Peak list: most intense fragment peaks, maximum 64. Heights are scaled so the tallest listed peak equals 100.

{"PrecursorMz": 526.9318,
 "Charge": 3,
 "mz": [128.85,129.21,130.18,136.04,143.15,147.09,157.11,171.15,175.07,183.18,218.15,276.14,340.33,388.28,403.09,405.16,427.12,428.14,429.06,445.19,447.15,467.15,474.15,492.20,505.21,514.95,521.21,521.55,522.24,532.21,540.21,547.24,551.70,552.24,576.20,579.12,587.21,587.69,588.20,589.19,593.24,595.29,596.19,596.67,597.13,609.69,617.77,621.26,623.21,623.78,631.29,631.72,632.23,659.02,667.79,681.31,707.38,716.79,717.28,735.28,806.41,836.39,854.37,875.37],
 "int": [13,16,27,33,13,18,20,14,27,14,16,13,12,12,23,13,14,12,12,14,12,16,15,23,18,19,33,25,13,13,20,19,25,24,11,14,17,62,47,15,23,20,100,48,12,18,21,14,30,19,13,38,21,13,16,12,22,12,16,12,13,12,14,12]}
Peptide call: M[Oxidation]ELTSIGDGVNLASR 55%
Neutral mass: 1577.774 Da
Ions assigned:
- 175.07: y1
- 595.29: y12++
- 623.78: b12++
- 157.11: y1-H2O
- 521.21: prec-H2O+++

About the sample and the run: The sample was taken from Trichodesmium erythraeum IMS101. Recorded for this sample: strain: IMS101. enzyme=trypsin. Acquisition was done on Orbitrap Fusion. Low-resolution MS/MS; allow 0.5 m/z on fragment masses.